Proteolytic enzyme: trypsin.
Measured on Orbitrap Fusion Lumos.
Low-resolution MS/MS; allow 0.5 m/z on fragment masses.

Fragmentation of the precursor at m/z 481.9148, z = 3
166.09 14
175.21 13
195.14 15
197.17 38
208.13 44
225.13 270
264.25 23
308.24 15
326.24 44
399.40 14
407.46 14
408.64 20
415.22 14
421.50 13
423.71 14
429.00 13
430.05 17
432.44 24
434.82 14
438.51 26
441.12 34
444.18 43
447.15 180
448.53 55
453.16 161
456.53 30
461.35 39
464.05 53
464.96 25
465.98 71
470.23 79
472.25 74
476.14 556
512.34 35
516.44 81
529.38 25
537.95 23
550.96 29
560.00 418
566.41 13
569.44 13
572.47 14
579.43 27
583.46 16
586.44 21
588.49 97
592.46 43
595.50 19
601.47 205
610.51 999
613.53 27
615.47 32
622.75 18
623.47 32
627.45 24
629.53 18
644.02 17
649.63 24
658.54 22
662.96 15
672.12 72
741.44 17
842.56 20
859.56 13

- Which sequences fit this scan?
  SHTSTATQTPRTR
Est. probability: 0.99

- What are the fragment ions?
  197.17: a2
225.13: b2
326.24: b3
432.44: y3
447.15: y12-H2O(3+)
453.16: y12(3+)
465.98: y8(2+)
476.14: parent-H2O(3+)
512.34: y4-NH3
516.44: y9(2+)
529.38: y4
560.00: y10(2+)
601.47: y11-H2O(2+)
610.51: y11(2+)

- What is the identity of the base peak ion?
  m/z 610.51 is due to y11(2+), that is, the last 11 residues (TSTATQTPRTR), charge 2+.

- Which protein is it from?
  Centrosomal protein of 170 kDa protein B isoform X1 (CEP170B, A0ABM5FBR9), residues 1337 to 1349.